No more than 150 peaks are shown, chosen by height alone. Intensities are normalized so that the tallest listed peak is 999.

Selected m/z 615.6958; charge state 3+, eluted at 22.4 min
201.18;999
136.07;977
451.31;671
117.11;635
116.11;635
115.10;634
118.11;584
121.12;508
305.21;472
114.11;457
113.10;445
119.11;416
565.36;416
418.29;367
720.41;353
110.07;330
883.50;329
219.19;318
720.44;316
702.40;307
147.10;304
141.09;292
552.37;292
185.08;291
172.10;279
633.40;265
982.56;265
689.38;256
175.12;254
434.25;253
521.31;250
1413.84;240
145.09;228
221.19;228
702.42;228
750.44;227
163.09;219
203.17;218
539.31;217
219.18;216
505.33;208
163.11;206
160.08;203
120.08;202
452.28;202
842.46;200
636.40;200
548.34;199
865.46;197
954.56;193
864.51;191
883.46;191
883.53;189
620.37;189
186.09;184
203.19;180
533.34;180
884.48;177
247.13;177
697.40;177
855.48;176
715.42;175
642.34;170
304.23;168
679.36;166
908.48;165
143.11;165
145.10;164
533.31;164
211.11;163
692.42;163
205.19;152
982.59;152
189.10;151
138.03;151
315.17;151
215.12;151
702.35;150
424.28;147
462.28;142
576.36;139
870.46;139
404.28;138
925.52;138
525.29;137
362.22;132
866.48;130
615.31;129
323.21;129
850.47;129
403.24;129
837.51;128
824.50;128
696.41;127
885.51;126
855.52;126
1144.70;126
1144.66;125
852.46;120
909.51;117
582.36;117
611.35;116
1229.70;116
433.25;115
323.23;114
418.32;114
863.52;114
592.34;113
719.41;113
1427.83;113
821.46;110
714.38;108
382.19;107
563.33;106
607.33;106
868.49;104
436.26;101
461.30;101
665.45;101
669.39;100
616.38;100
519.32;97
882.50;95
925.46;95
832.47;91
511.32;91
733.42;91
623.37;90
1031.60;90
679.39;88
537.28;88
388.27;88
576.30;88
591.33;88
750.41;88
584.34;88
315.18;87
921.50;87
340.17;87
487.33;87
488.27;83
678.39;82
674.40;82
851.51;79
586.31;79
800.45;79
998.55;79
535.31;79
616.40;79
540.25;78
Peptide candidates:
- [iTRAQ8plex]-LSAGSYVLNANK[iTRAQ8plex], 0.99
PTMs: an iTRAQ 8-plex tag on the N-terminus and an iTRAQ 8-plex tag on K12
Elemental formula: C68[13C]14H137N21[15N]2O24
Theoretical neutral mass: 1844.0617 Da
Intensity explained: 31%
Backbone bonds with an ion: 9 of 11
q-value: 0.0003
Source protein: Elongation factor G, chloroplastic (Ahy_B01g053859, A0A445ASQ8)
Residues: 420-431
Precursor neutral mass: 1844.066 Da
Order not fixed by the main ion series: G4-S5, Y6-V7
Peak assignments: 113.10 = reporter ion, 114.11 = reporter ion, 115.10 = reporter ion, 116.11 = reporter ion, 117.11 = reporter ion, 118.11 = reporter ion, 119.11 = reporter ion, 121.12 = reporter ion, 305.21 = tag ion, 418.29 = b1, 451.31 = y1, 505.33 = b2, 548.34 = y2-NH3, 563.33 = y7²⁺, 565.36 = y2, 576.36 = b3, 636.40 = y3, 692.42 = a5, 702.40 = b5-H2O, 714.38 = y11²⁺, 720.41 = b5, 733.42 = y4-NH3, 750.44 = y4, 863.52 = y5, 865.46 = b6-H2O, 954.56 = a7, 982.56 = b7

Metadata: Sample organism: Arachis hypogaea. Recorded for this sample: run type: fraction series; material: shell; extract: high-pH reversed-phase peptide fraction; itraq channels: mixed treatment conditions. Enzyme used for proteolysis: trypsin. MS instrument: TripleTOF 5600.